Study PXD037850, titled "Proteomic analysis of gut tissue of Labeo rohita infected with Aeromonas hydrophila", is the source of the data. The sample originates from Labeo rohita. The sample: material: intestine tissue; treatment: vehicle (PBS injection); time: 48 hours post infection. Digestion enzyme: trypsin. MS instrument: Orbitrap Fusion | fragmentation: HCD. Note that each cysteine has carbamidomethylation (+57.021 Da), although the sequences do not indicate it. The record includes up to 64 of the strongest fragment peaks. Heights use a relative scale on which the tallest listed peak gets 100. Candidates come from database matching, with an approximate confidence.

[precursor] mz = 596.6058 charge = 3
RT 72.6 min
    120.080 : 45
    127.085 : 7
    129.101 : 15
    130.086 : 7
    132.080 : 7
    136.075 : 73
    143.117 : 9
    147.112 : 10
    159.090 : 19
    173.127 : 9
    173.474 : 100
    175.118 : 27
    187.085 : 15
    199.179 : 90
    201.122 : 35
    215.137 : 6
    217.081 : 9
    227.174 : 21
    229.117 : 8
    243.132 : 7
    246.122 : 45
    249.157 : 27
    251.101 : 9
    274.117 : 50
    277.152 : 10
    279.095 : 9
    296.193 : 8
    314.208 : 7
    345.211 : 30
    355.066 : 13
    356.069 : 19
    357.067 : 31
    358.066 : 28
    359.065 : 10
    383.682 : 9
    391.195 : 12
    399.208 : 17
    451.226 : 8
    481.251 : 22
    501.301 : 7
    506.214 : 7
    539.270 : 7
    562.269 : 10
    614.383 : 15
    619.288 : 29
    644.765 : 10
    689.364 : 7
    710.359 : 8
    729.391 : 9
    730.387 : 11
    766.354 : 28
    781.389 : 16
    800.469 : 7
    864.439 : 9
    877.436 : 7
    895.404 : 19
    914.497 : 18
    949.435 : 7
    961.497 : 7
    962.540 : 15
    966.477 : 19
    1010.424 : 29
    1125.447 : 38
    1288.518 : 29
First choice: LISWYDN[Deamidated]EFGYSHR
Assignment confidence: 0.99
Modifications: deamidation on N7
Molecular formula: C83H110N20O25
Calculated monoisotopic mass: 1786.7951 Da
Intensity explained: 53%
Measured neutral mass: 1786.796 Da
Residues the ladder does not order: S12-H13
Peak annotations: y1 175.118 | y3 399.208 | y4 562.269 | y5 619.288 | y6 766.354 | y6²⁺ 383.682 | y7 895.404 | y8 1010.424 | y9 1125.447 | y10 1288.518 | y10²⁺ 644.765 | b2 227.174 | b3 314.208 | b3-H2O 296.193 | a2 199.179 | int(IS-CO) 173.127 | int(IS) 201.122 | int(SW-CO) 246.122 | int(YS) 251.101 | int(SW) 274.117 | int(YD) 279.095 | imm F 120.080 | imm Y 136.075 | imm W 159.090